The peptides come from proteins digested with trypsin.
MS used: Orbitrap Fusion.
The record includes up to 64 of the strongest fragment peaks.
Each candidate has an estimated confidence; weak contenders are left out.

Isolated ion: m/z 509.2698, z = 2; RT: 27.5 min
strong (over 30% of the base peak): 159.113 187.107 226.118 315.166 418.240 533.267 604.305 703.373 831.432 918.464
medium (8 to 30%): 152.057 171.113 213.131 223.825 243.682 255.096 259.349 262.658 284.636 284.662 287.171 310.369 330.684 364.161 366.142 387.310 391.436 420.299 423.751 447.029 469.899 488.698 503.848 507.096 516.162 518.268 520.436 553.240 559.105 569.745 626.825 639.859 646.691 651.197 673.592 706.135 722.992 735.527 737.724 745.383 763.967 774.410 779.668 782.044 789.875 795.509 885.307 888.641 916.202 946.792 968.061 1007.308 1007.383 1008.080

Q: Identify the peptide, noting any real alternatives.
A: VSGAVADAATR
Certainty: 99%

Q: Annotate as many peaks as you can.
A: a2 at 159.113, AV internal at 171.113, b2 at 187.107, b3-H2O at 226.118, a4 at 287.171, b4 at 315.166, y4 at 418.240, y5 at 533.267, y6 at 604.305, y7 at 703.373, y8 at 774.410, y9 at 831.432, y10 at 918.464

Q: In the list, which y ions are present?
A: y4, y5, y6, y7, y8, y9 and y10.

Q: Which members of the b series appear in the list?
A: b2 and b4.